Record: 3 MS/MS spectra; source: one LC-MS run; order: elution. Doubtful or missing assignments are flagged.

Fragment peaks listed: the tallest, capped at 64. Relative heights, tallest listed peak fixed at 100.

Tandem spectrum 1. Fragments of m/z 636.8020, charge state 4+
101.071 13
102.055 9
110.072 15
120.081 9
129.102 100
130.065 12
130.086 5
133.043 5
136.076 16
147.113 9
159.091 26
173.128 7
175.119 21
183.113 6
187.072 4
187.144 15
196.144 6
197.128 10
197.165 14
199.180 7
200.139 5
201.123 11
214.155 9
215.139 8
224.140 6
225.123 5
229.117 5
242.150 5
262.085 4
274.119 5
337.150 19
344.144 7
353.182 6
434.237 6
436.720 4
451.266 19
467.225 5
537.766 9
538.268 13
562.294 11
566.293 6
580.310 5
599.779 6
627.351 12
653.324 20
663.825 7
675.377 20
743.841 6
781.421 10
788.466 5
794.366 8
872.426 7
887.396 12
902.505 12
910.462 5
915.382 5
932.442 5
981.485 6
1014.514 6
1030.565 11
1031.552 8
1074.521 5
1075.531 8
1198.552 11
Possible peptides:
- KILDDWGETC[+57.0215]KGC[+57.0215]AEKSDYIR - 0.99
Elemental formula: C108H170N30O37S2
Matched intensity: 29%
Bond coverage: 11 of 20
From protein: Mesencephalic astrocyte-derived neurotrophic factor (MANF, P55145)
Protein positions: 142-162
Peak assignments:
* 102.055 = E immonium
* 133.043 = C(cam) immonium
* 136.076 = Y immonium
* 159.091 = W immonium
* 175.119 = y(1)
* 344.144 = int LDD
* 434.237 = y(3)-NH3
* 451.266 = y(3)
* 566.293 = y(4)
* 599.779 = y(10)++
* 653.324 = y(5)
* 663.825 = y(11)++
* 743.841 = y(12)++
* 781.421 = y(6)
* 794.366 = y(13)++
* 887.396 = y(15)++
* 910.462 = y(7)
* 1198.552 = y(10)

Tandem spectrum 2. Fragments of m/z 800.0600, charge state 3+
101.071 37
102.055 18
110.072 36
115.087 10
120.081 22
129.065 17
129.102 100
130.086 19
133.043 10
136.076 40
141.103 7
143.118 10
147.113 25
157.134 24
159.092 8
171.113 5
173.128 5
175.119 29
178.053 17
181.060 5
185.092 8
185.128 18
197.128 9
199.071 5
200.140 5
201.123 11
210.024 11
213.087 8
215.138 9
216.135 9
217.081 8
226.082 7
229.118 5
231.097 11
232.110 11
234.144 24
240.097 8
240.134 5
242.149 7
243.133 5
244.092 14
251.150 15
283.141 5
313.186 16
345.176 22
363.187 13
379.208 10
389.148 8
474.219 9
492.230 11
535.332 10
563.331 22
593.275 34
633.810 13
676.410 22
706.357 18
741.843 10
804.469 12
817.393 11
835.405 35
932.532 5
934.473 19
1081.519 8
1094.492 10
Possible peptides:
- LAQIHIQQQDQC[+57.0215]VEITEESK selected as M+1 - 0.65
- LAQIHIQQQ[+0.9840]DQC[+57.0215]VEITEESK - 0.15
- LAQIHIQQQDQ[+0.9840]C[+57.0215]VEITEESK - 0.10
From protein: Dynactin subunit 3 (DCTN3, O75935)
Protein positions: 129-148
Peak assignments for the leading candidate:
* 101.071 = Q immonium
* 102.055 = E immonium
* 110.072 = H immonium
* 129.102 = y(1)-H2O
* 130.086 = y(1)-NH3
* 133.043 = C(cam) immonium
* 147.113 = y(1)
* 157.134 = a(2)
* 185.128 = b(2)
* 197.128 = int IT-H2O
* 199.071 = int ES-H2O
* 201.123 = int VE-CO
* 213.087 = int TE-H2O
* 215.138 = int IT
* 216.135 = y(2)-H2O
* 217.081 = int ES
* 229.118 = int VE
* 231.097 = int TE
* 234.144 = y(2)
* 242.149 = int QI
* 243.133 = int EI
* 244.092 = int QD
* 251.150 = int IH
* 313.186 = b(3)
* 345.176 = y(3)-H2O
* 363.187 = y(3)
* 379.208 = int QIH
* 389.148 = int C[+57.0215]VE
* 474.219 = y(4)-H2O
* 492.230 = y(4)
* 535.332 = a(5)
* 563.331 = b(5)
* 593.275 = y(5)
* 676.410 = b(6)
* 706.357 = y(6)
* 804.469 = b(7)
* 817.393 = y(7)-H2O
* 835.405 = y(7)
* 932.532 = b(8)
* 934.473 = y(8)
* 1094.492 = y(9)

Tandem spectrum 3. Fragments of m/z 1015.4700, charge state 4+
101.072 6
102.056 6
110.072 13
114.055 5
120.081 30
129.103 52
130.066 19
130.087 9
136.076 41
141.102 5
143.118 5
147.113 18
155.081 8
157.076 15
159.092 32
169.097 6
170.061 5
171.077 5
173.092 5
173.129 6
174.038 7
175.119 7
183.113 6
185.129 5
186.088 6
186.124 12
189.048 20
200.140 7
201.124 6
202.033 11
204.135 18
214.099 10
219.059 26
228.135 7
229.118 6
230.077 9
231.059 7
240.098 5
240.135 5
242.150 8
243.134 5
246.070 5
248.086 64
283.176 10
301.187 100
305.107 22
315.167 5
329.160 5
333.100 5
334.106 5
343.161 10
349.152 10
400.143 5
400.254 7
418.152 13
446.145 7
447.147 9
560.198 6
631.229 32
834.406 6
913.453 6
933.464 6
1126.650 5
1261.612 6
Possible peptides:
- MAGWNAYIDNLM[+15.9949]ADGTC[+57.0215]QDAAIVGYKDSPSVWAAVPGK - 0.55
Peak assignments:
* 101.072 = Q immonium
* 129.103 = y(1)-H2O
* 130.087 = y(1)-NH3
* 136.076 = Y immonium
* 147.113 = y(1)
* 159.092 = W immonium
* 186.124 = y(2)-H2O
* 204.135 = y(2)
* 242.150 = int AAV
* 283.176 = y(3)-H2O
* 301.187 = y(3)
* 329.160 = int WAA
* 334.106 = int M[+15.9949]AD
* 343.161 = int IDN
* 349.152 = int NAY
* 400.254 = y(4)

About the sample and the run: The sample was obtained from Homo sapiens. Sample conditions: material: peripheral blood mononuclear cells; treatment: inflammatory stimulation; extract: cytoplasmic protein fraction; method: Q Exactive, shotgun LC-MS/MS. The proteins were cleaved with trypsin. The fragmentation method was HCD.